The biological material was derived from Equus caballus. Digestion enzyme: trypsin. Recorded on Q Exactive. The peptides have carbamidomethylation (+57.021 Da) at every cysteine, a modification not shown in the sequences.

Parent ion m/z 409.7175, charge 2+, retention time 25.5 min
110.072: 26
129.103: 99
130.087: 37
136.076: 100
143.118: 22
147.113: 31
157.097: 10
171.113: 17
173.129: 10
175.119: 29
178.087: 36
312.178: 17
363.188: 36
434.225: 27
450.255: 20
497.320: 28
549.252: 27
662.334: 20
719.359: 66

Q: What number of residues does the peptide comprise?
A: Residue count: 8.

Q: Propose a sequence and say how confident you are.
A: VGLDASEK (confidence 0.99)

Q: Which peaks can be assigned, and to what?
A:
129.103: a2
130.087: y1-NH3
143.118: GL-CO internal
147.113: y1
157.097: b2
171.113: GL internal
363.188: y3
434.225: y4
549.252: y5
662.334: y6
719.359: y7

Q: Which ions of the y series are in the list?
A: y1, y3, y4, y5, y6 and y7.

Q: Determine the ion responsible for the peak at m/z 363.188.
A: m/z 363.188 is y3: the last 3 residues (SEK), charge 1+.

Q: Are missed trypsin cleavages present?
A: No site was missed.